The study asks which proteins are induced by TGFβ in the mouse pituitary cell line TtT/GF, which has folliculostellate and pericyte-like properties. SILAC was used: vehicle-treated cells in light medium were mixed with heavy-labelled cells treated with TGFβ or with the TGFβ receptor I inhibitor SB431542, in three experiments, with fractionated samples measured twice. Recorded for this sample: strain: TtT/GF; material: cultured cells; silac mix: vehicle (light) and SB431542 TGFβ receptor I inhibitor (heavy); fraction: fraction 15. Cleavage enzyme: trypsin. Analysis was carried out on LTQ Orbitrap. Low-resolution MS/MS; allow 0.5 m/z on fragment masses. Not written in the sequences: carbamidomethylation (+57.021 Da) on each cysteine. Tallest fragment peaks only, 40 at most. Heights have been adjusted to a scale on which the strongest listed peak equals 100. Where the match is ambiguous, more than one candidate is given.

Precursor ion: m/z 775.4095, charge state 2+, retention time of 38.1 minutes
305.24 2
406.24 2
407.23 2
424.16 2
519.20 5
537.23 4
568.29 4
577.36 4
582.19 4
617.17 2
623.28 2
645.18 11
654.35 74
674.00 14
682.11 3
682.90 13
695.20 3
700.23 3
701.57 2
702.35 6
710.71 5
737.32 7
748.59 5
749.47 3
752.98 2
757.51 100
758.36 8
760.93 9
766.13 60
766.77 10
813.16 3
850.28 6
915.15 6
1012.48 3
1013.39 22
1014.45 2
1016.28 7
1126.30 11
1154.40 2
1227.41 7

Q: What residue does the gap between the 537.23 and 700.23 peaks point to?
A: The gap equals 163.00 and corresponds to tyrosine (Y), which has a residue mass of 163.06.

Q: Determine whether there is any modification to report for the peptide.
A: Yes, this peptide has a heavy SILAC label on K13.

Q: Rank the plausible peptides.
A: ANHTIYINNLNEK(+6.02) (99%)

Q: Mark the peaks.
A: 766.13 (precursor-H2O++); 1013.39 (y_8+); 674.00 (y_11-H2O++); 682.90 (y_11++); 1126.30 (y_9+); 1227.41 (y_10+); 737.32 (y_6+); 850.28 (y_7+); 519.20 (b_5-H2O+); 537.23 (b_5+); 682.11 (b_6-H2O+); 813.16 (b_7+); 700.23 (b_6+); 1014.45 (y_8+ iso1); 1154.40 (b_10+); 623.28 (y_5+)

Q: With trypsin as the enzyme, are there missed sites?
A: No, none.